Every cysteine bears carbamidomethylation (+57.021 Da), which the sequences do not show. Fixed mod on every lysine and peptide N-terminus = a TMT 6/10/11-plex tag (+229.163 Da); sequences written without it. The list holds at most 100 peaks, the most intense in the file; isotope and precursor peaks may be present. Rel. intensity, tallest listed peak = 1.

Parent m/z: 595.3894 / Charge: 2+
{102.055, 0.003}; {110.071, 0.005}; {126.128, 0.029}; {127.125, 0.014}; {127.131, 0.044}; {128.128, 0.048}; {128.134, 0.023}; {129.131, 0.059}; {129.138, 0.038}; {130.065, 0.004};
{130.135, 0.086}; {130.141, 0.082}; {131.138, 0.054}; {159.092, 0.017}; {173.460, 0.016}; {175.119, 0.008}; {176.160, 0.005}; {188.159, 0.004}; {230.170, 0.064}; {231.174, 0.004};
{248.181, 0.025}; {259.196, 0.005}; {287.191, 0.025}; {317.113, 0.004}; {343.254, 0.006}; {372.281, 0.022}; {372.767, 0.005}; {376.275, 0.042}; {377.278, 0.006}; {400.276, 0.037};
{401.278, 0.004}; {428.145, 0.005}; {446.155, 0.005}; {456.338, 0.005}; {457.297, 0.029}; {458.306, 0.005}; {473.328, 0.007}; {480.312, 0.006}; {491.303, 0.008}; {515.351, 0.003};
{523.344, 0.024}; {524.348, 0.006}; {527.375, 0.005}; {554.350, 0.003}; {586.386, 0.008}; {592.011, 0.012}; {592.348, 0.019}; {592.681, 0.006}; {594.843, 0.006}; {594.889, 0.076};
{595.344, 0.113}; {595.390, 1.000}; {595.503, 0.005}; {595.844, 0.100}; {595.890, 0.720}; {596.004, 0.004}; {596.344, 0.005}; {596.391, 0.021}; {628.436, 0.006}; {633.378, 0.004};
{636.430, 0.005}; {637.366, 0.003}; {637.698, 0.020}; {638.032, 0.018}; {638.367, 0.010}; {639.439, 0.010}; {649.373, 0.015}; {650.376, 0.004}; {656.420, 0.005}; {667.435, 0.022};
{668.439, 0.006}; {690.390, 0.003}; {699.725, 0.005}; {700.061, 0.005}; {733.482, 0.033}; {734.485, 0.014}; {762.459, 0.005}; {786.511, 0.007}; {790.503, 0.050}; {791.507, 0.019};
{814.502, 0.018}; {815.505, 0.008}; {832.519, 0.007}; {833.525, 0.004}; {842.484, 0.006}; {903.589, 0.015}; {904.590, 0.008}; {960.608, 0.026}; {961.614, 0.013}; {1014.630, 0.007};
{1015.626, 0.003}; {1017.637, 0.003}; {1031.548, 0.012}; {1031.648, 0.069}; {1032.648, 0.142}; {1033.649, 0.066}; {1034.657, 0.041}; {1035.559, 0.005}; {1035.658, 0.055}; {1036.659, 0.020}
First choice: GLGPLFK - 99%
Formula: C52[13C]8H98N10[15N]2O12 | Theoretical neutral mass: 1188.7636 Da | Error: +0.5 ppm | Share of listed intensity explained: 72% | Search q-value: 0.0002 | Source protein: Coatomer subunit gamma-1 (COPG1, Q9Y678) | Location: 625-631 | Protein's organism: Homo sapiens | Precursor neutral mass: 1188.764 Da | Order not shown by the fragments: none
Annotated peaks:
mz,ion
376.275,y1
523.344,y2
636.430,y3
733.482,y4
790.503,y5
903.589,y6
287.191,b1
400.276,b2
457.297,b3
554.350,b4
667.435,b5
814.502,b6
259.196,a1
372.281,a2
639.439,a5
786.511,a6
586.386,parent-H2O^2
595.390,parent^2
230.170,tag ion
126.128,reporter
127.125,reporter
127.131,reporter
128.128,reporter
128.134,reporter
129.131,reporter
129.138,reporter
130.135,reporter
130.141,reporter
131.138,reporter
231.174,tag ion isotope
377.278,y1 isotope
401.278,b2 isotope
524.348,y2 isotope
595.890,parent^2 isotope
596.391,parent^2 2nd isotope
668.439,b5 isotope
734.485,y4 isotope
791.507,y5 isotope
815.505,b6 isotope
904.590,y6 isotope

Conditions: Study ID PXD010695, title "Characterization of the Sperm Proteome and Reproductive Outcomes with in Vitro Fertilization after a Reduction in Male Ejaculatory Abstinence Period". Source species: Homo sapiens. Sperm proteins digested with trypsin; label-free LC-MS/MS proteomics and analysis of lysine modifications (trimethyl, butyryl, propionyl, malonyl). The sample: material: sperm from semen; clinical group: normal. Enzyme: trypsin. MS/MS on Orbitrap Fusion, fragmentation by HCD.